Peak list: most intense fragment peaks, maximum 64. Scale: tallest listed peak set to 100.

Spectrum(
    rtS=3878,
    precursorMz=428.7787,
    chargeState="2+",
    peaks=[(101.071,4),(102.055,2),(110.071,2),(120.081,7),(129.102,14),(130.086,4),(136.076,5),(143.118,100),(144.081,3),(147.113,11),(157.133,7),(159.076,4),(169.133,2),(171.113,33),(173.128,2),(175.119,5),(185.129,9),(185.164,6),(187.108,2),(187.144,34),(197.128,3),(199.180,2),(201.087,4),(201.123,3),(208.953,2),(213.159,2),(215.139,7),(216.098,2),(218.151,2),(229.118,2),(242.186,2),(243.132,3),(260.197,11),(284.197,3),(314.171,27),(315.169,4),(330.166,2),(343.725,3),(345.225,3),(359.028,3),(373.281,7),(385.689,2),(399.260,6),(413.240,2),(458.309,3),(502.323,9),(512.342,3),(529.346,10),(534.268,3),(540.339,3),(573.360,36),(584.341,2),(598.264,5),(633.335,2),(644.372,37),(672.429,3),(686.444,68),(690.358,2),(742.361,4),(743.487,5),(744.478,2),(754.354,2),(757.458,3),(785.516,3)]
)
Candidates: {"AVIAELIK": "99%"}
Mods: none | Precursor mass error: -0.1 ppm | Matched intensity: 65% | Cleavages seen: 7 of 7 | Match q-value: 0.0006 | Order taken from the database: none
What each peak is: 102.055 (imm(E)), 129.102 (y1-H2O), 130.086 (y1-NH3), 143.118 (a2), 147.113 (y1), 157.133 (IA-CO internal), 171.113 (b2), 185.129 (IA internal), 185.164 (VI-CO internal), 201.087 (AE internal), 213.159 (VI internal), 242.186 (y2-H2O), 243.132 (EL internal), 260.197 (y2), 284.197 (b3), 314.171 (IAE internal), 343.725 (y6++), 373.281 (y3), 413.240 (VIAE internal), 502.323 (y4), 573.360 (y5), 686.444 (y6), 785.516 (y7)
Another precursor seems to contribute: TLDALGLR (2+), giving 175.119 (y1), 215.139 (b2), 330.166 (b3), 345.225 (y3), 458.309 (y4), 529.346 (y5), 644.372 (y6), 757.458 (y7)

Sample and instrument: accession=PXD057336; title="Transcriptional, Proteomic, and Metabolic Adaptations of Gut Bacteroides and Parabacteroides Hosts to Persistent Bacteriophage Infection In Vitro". Protease used: trypsin. Instrument: Orbitrap Exploris 480, HCD.